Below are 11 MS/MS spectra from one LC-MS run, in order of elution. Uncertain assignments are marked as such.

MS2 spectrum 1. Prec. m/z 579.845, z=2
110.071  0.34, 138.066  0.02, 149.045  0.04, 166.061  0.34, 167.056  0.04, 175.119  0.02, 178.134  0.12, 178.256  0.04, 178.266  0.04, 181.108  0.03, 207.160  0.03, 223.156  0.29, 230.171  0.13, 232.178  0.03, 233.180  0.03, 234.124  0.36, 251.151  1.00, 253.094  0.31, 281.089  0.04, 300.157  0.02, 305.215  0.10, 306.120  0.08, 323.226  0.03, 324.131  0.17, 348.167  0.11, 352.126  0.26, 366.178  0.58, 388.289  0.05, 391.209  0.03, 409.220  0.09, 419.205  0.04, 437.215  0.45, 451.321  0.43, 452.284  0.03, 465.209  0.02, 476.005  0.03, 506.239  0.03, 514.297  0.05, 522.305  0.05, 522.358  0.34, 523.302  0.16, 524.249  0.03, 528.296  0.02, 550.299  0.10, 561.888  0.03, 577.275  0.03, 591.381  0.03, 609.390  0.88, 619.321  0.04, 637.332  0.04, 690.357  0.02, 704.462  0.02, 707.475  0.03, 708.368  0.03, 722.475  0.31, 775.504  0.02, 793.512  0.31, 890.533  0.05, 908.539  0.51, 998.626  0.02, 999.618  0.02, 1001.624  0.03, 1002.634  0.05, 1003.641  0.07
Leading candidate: LHDALSAK(tmtpro)
Probability: 99%
Ions assigned: 110.071 is immonium H | 223.156 is a2 | 251.151 is b2 | 253.094 is internal HD | 300.157 is internal DAL | 305.215 is tag ion | 324.131 is internal HDA | 348.167 is b3-18 | 366.178 is b3 | 409.220 is a4 | 419.205 is b4-18 | 437.215 is b4 | 451.321 is y1 | 514.297 is y7-18(2+) | 522.305 is a5 | 522.358 is y2 | 523.302 is y7(2+) | 550.299 is b5 | 591.381 is y3-18 | 609.390 is y3 | 619.321 is b6-18 | 637.332 is b6 | 690.357 is b7-18 | 704.462 is y4-18 | 708.368 is b7 | 722.475 is y4 | 775.504 is y5-18 | 793.512 is y5 | 890.533 is y6-18 | 908.539 is y6

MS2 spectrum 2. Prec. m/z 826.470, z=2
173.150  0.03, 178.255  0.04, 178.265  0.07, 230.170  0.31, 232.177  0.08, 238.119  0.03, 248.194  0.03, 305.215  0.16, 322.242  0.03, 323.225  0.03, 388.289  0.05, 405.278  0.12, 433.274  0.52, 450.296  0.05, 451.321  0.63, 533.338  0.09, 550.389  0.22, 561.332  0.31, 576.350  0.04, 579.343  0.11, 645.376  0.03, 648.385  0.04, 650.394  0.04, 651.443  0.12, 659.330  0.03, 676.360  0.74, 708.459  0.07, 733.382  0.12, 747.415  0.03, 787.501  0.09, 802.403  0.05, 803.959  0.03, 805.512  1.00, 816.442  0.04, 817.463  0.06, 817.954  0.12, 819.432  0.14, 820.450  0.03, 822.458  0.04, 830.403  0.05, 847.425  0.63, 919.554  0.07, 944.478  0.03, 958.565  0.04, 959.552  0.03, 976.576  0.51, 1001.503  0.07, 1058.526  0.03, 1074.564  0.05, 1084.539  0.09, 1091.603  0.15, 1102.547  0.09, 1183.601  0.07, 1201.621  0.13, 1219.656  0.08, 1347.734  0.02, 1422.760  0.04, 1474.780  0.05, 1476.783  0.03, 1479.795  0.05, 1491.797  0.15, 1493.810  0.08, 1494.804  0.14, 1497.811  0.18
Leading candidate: (tmtpro)-QQN(deam)GNPGTVK(tmtpro)
Probability: 99%
Ions assigned: 305.215 is tag ion | 405.278 is a1 | 433.274 is b1 | 451.321 is y1 | 533.338 is a2 | 550.389 is y2 | 561.332 is b2 | 651.443 is y3 | 659.330 is b3-17 | 676.360 is b3 | 708.459 is y4 | 733.382 is b4 | 787.501 is y5-18 | 805.512 is y5 | 817.463 is prec-18(2+) | 817.954 is prec-17(2+) | 819.432 is a5 | 830.403 is b5-17 | 847.425 is b5 | 919.554 is y6 | 944.478 is b6 | 958.565 is y7-18 | 959.552 is y7-17 | 976.576 is y7 | 1001.503 is b7 | 1084.539 is b8-18 | 1091.603 is y8 | 1102.547 is b8 | 1183.601 is b9-18 | 1201.621 is b9 | 1219.656 is y9

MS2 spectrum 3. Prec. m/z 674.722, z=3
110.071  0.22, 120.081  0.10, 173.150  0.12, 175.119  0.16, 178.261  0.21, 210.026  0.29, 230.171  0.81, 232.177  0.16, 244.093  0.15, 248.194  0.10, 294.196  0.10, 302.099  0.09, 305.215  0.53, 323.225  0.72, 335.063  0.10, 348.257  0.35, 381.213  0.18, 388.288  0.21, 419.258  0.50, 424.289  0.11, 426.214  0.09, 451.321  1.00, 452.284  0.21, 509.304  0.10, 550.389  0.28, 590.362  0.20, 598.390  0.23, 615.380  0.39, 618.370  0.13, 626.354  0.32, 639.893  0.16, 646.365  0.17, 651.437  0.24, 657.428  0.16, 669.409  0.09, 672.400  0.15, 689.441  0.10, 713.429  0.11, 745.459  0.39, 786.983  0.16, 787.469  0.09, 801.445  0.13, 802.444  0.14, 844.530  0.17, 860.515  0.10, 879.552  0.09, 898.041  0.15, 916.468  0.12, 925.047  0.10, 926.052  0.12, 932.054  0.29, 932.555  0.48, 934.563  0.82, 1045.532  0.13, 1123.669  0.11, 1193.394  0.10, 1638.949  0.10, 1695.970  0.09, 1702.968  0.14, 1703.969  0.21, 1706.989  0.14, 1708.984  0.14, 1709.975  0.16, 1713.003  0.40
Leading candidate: (tmtpro)-NPVGEDQVN(deam)LTVK(tmtpro)
Probability: 90%
Also possible: (tmtpro)-NPVGEDQVNLTVK(tmtpro) isolated at M+1 (prob. 5%)
Ions assigned (top candidate): 302.099 is internal GED | 305.215 is tag ion | 419.258 is b1 | 451.321 is y1 | 550.389 is y2 | 615.380 is b3 | 651.437 is y3 | 672.400 is b4 | 801.445 is b5 | 802.444 is y12(2+) | 879.552 is y5 | 916.468 is b6

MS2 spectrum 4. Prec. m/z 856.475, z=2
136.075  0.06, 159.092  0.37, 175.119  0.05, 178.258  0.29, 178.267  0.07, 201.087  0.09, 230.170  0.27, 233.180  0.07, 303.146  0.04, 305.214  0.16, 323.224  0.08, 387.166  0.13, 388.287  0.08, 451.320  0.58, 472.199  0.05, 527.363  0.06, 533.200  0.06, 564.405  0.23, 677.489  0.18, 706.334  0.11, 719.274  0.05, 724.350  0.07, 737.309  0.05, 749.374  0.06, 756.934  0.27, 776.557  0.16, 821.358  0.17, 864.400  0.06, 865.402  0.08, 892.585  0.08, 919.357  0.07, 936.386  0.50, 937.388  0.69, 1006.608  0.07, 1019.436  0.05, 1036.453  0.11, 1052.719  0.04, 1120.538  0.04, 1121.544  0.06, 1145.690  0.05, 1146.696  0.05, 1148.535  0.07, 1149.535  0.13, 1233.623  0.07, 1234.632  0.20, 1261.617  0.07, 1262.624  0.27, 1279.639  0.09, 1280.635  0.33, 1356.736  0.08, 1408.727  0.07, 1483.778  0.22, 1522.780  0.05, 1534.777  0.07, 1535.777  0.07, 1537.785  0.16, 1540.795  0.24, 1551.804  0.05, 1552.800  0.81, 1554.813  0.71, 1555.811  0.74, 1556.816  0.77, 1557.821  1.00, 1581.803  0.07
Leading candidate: AEWYRDDVLLK(tmtpro)
Probability: 99%
Ions assigned: 136.075 is immonium Y | 159.092 is immonium W | 201.087 is b2 | 305.214 is tag ion | 387.166 is b3 | 451.320 is y1 | 564.405 is y2 | 677.489 is y3 | 706.334 is b5 | 776.557 is y4 | 821.358 is b6 | 919.357 is b7-17 | 936.386 is b7 | 1006.608 is y6 | 1120.538 is a9 | 1121.544 is a9 isotope | 1145.690 is y7-17 | 1146.696 is y7-17 isotope | 1148.535 is b9 | 1233.623 is a10 | 1261.617 is b10

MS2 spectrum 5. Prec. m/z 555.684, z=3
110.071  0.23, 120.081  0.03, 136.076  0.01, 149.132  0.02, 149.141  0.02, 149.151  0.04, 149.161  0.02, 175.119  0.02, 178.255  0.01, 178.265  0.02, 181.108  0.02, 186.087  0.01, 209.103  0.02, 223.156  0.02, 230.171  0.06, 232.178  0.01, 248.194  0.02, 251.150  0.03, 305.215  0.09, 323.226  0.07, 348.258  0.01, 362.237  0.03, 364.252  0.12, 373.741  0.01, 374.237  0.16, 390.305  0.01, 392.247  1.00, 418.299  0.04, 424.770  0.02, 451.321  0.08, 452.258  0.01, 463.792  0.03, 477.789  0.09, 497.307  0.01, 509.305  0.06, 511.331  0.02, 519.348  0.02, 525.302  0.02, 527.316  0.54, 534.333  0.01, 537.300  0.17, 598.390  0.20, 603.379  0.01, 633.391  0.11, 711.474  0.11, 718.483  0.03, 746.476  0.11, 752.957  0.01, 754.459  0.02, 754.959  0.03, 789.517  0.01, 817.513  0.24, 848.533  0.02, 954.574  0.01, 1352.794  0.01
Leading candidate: (tmtpro)-LTGGIAHLFK(tmtpro)
Probability: 99%
Ions assigned: 110.071 is immonium H | 120.081 is immonium F | 305.215 is tag ion | 390.305 is a1 | 418.299 is b1 | 424.770 is y4(2+) | 451.321 is y1 | 477.789 is b7(2+) | 519.348 is b2 | 534.333 is b8(2+) | 598.390 is y2 | 633.391 is b4 | 711.474 is y3 | 718.483 is a5 | 746.476 is b5 | 789.517 is a6 | 817.513 is b6 | 848.533 is y4 | 954.574 is b7

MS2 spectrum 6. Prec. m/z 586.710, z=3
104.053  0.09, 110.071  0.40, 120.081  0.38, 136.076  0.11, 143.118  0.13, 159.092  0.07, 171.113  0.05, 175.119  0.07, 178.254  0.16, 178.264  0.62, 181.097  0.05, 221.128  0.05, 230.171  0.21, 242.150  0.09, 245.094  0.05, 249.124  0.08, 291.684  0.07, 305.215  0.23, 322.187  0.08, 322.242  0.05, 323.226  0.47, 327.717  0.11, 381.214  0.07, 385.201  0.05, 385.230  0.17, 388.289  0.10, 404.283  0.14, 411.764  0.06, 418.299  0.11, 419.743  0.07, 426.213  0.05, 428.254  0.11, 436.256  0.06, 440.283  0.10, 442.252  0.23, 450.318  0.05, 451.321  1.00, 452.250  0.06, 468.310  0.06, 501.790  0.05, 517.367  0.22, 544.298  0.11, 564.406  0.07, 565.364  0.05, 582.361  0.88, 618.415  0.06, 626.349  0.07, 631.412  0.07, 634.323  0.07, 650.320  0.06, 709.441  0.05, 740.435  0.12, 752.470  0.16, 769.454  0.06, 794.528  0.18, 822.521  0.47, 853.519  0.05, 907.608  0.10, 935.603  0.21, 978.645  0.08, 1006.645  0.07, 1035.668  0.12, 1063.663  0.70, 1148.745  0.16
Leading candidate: LQLRPTLIAGIMK(tmtpro)
Probability: 90%
Ions assigned: 104.053 is immonium M | 242.150 is b2 | 291.684 is y2(2+) | 305.215 is tag ion | 411.764 is b7(2+) | 451.321 is y1 | 468.310 is b8(2+) | 582.361 is y2 | 709.441 is b6 | 752.470 is y4 | 794.528 is a7 | 822.521 is b7 | 907.608 is a8 | 935.603 is b8 | 978.645 is a9 | 1006.645 is b9 | 1035.668 is a10 | 1063.663 is b10

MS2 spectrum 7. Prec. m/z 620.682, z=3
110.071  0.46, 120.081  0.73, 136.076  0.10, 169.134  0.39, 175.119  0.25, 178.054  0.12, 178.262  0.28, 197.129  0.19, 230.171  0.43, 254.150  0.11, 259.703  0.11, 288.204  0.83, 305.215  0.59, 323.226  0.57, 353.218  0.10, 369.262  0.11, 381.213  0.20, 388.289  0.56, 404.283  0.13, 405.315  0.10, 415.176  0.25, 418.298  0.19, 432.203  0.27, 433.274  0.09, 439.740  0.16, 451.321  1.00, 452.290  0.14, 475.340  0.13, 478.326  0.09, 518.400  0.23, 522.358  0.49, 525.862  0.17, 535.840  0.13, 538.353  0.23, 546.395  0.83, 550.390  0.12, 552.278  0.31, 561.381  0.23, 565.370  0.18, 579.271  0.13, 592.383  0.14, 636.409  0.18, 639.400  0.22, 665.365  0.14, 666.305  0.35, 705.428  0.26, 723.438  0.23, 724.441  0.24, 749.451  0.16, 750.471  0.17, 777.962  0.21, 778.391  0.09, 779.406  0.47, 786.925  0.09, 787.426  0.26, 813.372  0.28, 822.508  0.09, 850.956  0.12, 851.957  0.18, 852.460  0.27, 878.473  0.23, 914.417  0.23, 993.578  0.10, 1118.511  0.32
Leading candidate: K(tmtpro)LPVGFTFSFPC(cam)R
Probability: 90%
Ions assigned: 120.081 is immonium F | 175.119 is y1 | 254.150 is internal PVG | 305.215 is tag ion | 405.315 is a1 | 415.176 is y3-17 | 432.203 is y3 | 518.400 is a2 | 546.395 is b2 | 579.271 is y4 | 666.305 is y5 | 813.372 is y6 | 914.417 is y7 | 1118.511 is y9

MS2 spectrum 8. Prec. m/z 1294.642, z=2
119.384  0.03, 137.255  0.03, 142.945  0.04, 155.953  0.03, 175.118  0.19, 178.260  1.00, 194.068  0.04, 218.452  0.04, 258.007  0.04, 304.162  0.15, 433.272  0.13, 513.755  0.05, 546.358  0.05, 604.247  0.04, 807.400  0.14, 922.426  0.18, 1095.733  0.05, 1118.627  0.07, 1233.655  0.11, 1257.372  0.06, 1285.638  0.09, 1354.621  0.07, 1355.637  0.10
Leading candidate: (tmtpro)-QLPFRGDDGIFDDNFIEER isolated at M+1
Probability: 90%
Ions assigned: 175.118 is y1 | 304.162 is y2 | 433.272 is b1 | 546.358 is b2 | 807.400 is y6 | 922.426 is y7 | 1118.627 is b7 | 1233.655 is b8 | 1285.638 is prec-17(2+) | 1354.621 is y11

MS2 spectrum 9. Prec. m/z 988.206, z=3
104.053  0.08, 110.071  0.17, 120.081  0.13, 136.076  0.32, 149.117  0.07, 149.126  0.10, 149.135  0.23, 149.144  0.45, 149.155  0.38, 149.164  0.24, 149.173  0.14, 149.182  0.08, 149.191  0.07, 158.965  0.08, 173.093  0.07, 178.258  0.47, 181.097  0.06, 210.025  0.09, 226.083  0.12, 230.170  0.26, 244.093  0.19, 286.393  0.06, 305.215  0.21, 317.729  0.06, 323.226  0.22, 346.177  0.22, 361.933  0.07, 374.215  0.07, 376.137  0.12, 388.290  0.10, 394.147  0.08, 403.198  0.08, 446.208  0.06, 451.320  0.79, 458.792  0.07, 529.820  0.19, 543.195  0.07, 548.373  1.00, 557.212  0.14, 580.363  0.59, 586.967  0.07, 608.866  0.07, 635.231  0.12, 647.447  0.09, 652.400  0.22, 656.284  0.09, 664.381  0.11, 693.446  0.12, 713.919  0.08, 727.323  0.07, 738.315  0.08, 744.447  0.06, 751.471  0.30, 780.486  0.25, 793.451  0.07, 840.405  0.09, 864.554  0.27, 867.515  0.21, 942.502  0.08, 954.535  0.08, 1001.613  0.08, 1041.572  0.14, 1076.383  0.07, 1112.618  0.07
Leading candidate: (tmtpro)-TFVVIHGWTVTGM(ox)YESWVPK(tmtpro) isolated at M+1
Probability: 45%
Also possible: (tmtpro)-TFVVIHGWTVTGMYESW(ox)VPK(tmtpro) isolated at M+1 (prob. 20%); (tmtpro)-TFVVIHGW(ox)TVTGMYESWVPK(tmtpro) isolated at M+1 (prob. 20%)
The site of the modification is ambiguous.
Ions assigned (top candidate): 104.053 is immonium M | 110.071 is immonium H | 120.081 is immonium F | 136.076 is immonium Y | 305.215 is tag ion | 451.320 is y1 | 529.820 is b7(2+) | 548.373 is y2 | 647.447 is y3 | 652.400 is b3 | 664.381 is b9-18(2+) | 713.919 is b10-18(2+) | 751.471 is b4 | 864.554 is b5 | 1001.613 is b6

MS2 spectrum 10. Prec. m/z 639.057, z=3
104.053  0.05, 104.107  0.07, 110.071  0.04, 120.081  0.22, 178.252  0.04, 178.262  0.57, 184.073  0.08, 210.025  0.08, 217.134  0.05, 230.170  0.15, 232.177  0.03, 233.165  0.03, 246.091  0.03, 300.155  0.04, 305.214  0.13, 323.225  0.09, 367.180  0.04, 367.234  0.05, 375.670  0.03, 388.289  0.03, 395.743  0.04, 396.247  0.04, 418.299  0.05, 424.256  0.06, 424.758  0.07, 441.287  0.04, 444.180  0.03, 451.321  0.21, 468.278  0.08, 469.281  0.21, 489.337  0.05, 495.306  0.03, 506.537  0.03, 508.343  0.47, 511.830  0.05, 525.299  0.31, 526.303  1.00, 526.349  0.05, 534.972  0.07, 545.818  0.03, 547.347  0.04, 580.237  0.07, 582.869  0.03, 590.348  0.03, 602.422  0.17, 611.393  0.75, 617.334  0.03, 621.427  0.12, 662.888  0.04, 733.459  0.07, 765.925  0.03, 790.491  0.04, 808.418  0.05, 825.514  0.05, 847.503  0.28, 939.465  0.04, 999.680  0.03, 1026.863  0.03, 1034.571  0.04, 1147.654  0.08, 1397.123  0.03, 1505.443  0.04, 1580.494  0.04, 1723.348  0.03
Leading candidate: (tmtpro)-LALMGGLEGFLGK(tmtpro) isolated at M+1
Probability: 99%
Ions assigned: 104.053 is immonium M | 120.081 is immonium F | 246.091 is internal MGG | 300.155 is internal GLE | 305.214 is tag ion | 418.299 is b1 | 451.321 is y1 | 489.337 is b2 | 508.343 is y2 | 602.422 is b3 | 621.427 is y3 | 733.459 is b4 | 790.491 is b5 | 825.514 is y5 | 847.503 is b6

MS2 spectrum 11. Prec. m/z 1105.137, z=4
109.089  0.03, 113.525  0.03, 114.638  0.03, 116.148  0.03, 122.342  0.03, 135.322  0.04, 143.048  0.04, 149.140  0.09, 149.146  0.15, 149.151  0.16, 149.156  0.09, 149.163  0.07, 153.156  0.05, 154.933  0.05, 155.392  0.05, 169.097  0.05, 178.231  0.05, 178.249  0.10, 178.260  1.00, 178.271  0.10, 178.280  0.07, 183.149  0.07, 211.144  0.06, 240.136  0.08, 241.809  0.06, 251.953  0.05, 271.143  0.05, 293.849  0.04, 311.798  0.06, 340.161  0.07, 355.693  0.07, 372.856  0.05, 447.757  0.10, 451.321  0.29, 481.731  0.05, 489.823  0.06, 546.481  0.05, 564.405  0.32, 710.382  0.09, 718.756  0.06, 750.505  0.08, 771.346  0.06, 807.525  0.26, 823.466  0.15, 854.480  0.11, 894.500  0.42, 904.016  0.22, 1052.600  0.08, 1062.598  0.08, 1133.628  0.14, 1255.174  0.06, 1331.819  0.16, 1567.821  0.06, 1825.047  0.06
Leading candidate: (tmtpro)-NSFGLAPAAPLQVHVPLSPNQTVEISLPLNTVGSVLK(tmtpro) isolated at M+1
Probability: 85%
Ions assigned: 169.097 is internal AP | 183.149 is internal PL-28 | 211.144 is internal PL | 240.136 is internal APA | 340.161 is internal PNQ | 451.321 is y1 | 564.405 is y2 | 710.382 is b4 | 750.505 is y4 | 807.525 is y5 | 823.466 is b5 | 854.480 is b14(2+) | 894.500 is b6 | 904.016 is b15(2+) | 1052.600 is b18(2+) | 1062.598 is b8 | 1133.628 is b9 | 1331.819 is y10

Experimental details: Source organism: Mus musculus. Proteins were subjected to digestion with trypsin. Fragmentation was carried out by HCD, with Orbitrap Fusion Lumos as the instrument.